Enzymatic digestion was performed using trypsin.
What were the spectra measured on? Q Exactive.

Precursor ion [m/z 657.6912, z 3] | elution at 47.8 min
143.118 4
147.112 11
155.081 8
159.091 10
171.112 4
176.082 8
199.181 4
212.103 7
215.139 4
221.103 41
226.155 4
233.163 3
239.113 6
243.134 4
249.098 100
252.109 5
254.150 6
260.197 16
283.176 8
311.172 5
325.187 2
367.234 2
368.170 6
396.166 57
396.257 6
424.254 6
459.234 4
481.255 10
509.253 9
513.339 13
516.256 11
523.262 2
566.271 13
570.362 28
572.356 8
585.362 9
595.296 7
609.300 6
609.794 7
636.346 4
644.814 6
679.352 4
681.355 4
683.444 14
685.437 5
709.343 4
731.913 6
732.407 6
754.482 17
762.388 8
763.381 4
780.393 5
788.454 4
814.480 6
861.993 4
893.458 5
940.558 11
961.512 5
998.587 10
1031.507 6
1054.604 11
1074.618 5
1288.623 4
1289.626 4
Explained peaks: 147.112 is y1 +K; 260.197 is y2 +L; 513.339 is y5 +PGV; 570.362 is y6 +G; 683.444 is y7 +I; 754.482 is y8 +A; 940.558 is y9 +W; 1054.604 is y10 +N; 731.913 is y14^2; 788.454 is y15^2 +L; 861.993 is y16^2 +F; 249.098 is b2 +[-17.0265]-QH; 396.166 is b3 +F; 509.253 is b4 +L; 566.271 is b5 +G; 679.352 is b6 +L; 459.234 is b8^2 +TH; 1031.507 is b9 +N; 516.256 is b9^2; 609.300 is b10^2 +W; 1288.623 is b11 +A; 644.814 is b11^2; 762.388 is b7-H2O; 763.381 is b7-NH3; 221.103 is a2; 368.170 is a3; 481.255 is a4; 143.118 is int(LG-CO); 155.081 is int(GP); 171.112 is int(LG); 212.103 is int(GPG); 215.139 is int(LT); 239.113 is int(TH); 252.109 is int(HN); 254.150 is int(PGV); 311.172 is int(GPGV); 325.187 is int(IGPG); 367.234 is int(PGVL); 159.091 is imm(W); 1289.626 is b11 M+1
Rank 1: [-17.0265]-QHFLGLTHNWAIGPGVLK
Estimated confidence: 0.99
Mods: cyclisation to pyroglutamate on the N-terminus
Formula: C94H139N25O22
Calculated monoisotopic mass: 1970.0527 Da
Precursor mass error: -0.4 ppm
Matched intensity: 79%
Bonds covered: 13 of 17
Observed mass: 1970.052 Da